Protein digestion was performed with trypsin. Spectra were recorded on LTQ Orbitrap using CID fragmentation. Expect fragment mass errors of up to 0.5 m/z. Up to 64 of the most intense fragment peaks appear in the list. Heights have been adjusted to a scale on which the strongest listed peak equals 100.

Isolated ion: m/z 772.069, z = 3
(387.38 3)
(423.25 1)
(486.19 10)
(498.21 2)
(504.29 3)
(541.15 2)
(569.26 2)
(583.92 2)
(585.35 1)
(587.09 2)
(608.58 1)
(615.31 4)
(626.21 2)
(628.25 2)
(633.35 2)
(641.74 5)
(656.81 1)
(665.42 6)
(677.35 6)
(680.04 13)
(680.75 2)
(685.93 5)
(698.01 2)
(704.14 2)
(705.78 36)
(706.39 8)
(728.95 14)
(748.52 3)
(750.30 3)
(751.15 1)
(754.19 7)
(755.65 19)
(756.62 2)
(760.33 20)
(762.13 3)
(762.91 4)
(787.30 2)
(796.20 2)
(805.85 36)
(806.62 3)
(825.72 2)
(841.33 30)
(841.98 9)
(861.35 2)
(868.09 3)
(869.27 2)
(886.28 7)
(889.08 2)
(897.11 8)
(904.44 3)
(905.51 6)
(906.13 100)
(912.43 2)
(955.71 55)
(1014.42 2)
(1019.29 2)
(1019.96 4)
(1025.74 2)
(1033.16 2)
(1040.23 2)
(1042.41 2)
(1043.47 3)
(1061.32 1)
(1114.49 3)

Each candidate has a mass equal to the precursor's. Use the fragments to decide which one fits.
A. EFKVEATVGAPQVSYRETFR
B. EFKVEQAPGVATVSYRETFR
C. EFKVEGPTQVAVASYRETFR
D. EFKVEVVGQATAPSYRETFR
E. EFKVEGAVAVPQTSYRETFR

A
For the b and y ions, the match counts are 14 for A, 8 for B, 8 for C, 7 for D and 8 for E.

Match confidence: near certain
Peak assignments: 641.74: y10²⁺, 677.35: y11²⁺, 705.78: y12²⁺, 755.65: y13²⁺, 805.85: y14²⁺, 841.33: y15²⁺, 906.13: y16²⁺, 955.71: y17²⁺, 680.04: y18³⁺, 504.29: b4, 633.35: b5, 904.44: b8, 486.19: b4-H2O, 615.31: b5-H2O